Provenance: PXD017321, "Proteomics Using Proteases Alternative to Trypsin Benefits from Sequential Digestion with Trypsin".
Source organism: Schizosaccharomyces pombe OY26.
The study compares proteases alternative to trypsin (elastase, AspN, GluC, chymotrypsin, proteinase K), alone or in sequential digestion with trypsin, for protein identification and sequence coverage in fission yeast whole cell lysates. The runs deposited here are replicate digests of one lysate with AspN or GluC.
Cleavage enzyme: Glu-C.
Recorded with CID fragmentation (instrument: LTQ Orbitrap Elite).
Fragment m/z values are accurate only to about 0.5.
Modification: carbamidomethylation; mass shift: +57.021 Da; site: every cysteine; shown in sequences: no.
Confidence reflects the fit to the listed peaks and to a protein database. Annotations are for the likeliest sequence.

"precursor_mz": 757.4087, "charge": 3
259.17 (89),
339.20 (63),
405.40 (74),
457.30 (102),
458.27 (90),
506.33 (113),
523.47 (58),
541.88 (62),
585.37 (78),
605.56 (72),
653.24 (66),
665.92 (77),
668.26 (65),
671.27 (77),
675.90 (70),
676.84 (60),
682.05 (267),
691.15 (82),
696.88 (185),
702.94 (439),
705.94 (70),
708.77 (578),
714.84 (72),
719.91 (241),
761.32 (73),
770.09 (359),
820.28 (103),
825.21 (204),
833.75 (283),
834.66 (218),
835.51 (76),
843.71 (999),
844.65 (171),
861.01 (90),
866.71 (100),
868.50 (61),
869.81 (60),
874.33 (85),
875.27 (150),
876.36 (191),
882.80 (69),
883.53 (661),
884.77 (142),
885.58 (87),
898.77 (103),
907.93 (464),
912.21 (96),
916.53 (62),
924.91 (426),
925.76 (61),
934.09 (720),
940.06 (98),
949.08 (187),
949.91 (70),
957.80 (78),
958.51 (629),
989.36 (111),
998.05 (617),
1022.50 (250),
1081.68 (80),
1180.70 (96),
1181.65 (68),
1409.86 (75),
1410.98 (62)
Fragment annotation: y2-18 (259.17), b3-17 (339.20), y3 (405.40), b4 (457.30), y4 (506.33), b9^2 (541.88), b5 (585.37), y17^3 (682.05), b18^3 (708.77), y18^3 (719.91), b14^2 (833.75), y14^2 (843.71), b15-18^2 or b15-17^2 (874.33), y15^2 (907.93), b16-18^2 or b16-17^2 (924.91), y16-18^2 (949.08), b17^2 (998.05), y17^2 (1022.50)
Best hit: LNKTKPIWTRNPSEVTKEE
Confidence: near certain
Alternative assignments: none
Mods: none
Chemical formula: C100H164N28O32
Precursor error: -1.0 ppm
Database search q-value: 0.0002
From protein: Heat shock protein 90 homolog (swo1, P41887)
Species: Schizosaccharomyces pombe
Observed mass: 2269.204 Da
Stretches of unproven order: K3-T4, P6-T9, R10-E14